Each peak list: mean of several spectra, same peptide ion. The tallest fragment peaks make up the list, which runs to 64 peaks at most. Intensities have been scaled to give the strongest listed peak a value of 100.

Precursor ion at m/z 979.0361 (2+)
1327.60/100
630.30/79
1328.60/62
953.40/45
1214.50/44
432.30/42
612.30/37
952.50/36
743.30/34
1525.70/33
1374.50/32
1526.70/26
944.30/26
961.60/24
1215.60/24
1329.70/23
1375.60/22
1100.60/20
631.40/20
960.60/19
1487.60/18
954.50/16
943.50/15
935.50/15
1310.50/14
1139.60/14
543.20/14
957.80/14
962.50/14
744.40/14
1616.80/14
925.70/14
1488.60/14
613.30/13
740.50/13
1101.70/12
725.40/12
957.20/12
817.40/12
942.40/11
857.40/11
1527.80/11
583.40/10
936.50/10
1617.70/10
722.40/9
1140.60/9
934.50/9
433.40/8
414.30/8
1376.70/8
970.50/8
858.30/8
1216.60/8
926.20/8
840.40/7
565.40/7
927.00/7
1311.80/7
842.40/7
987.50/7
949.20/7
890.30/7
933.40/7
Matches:
1) KLVELC(cam)NLPFLPTPMGK (99%)
PTMs: carbamidomethylation on C6
Share of listed intensity explained: 57%
Cleavages seen: 9 of 16
Source protein: 2-hydroxyacyl-CoA lyase 1 (Hacl1, Q8CHM7)
Position in protein: 238-254
Labelled peaks: 565.40 [b5-H2O]; 630.30 [y6]; 631.40 [y6 isotope]; 725.40 [b6-H2O or y7-H2O]; 743.30 [y7 or b6]; 840.40 [b7-NH3]; 857.40 [b7]; 890.30 [y8]; 942.40 [a8]; 953.40 [b8-NH3]; 954.50 [b8-NH3 isotope]; 987.50 [y9]; 1100.60 [y10]; 1101.70 [y10 isotope]; 1214.50 [y11]; 1215.60 [y11 isotope]; 1310.50 [b11-NH3]; 1327.60 [b11]; 1328.60 [b11 isotope]; 1374.50 [y12]; 1375.60 [y12 isotope]; 1487.60 [y13]; 1488.60 [y13 isotope]; 1525.70 [b13]; 1526.70 [b13 isotope]; 1616.80 [y14]; 1617.70 [y14 isotope]

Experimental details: Biological source: Rattus norvegicus. Precursor fragmentation: CID. Fragment masses are of low resolution, good to about 0.5 m/z.